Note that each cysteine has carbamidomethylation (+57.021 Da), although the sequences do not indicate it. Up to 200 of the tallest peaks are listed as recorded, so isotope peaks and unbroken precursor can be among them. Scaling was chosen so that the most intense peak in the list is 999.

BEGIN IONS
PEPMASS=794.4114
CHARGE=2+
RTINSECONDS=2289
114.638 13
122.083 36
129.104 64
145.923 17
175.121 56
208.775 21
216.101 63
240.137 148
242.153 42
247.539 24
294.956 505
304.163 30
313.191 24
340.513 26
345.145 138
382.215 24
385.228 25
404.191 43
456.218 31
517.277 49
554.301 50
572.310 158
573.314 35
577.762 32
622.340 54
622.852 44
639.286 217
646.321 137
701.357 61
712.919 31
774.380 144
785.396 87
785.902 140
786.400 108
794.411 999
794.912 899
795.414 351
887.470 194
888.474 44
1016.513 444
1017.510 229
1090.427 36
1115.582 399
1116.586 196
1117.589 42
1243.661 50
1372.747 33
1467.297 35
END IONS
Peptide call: TNEKVELQELNDR, high, 90%
Annotated peaks: 175.121 = y(1) | 216.101 = b(2) | 242.153 = int LQ | 345.145 = b(3) | 404.191 = y(3) | 456.218 = b(4)-NH3 | 517.277 = y(4) | 554.301 = b(5)-H2O | 572.310 = b(5) | 573.314 = b(5) isotope | 622.340 = y(10) 2+ | 646.321 = y(5) | 701.357 = b(6) | 774.380 = y(6) | 785.396 = p-H2O 2+ | 785.902 = p-NH3 2+ | 786.400 = p-NH3 2+ isotope | 794.411 = p 2+ | 794.912 = p 2+ isotope | 795.414 = p 2+ 2nd isotope | 887.470 = y(7) | 888.474 = y(7) isotope | 1016.513 = y(8) | 1017.510 = y(8) isotope | 1115.582 = y(9) | 1116.586 = y(9) isotope | 1117.589 = y(9) 2nd isotope | 1243.661 = y(10)

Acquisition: Sample source (organism): Homo sapiens. The protease used was trypsin. Dissociation method: HCD.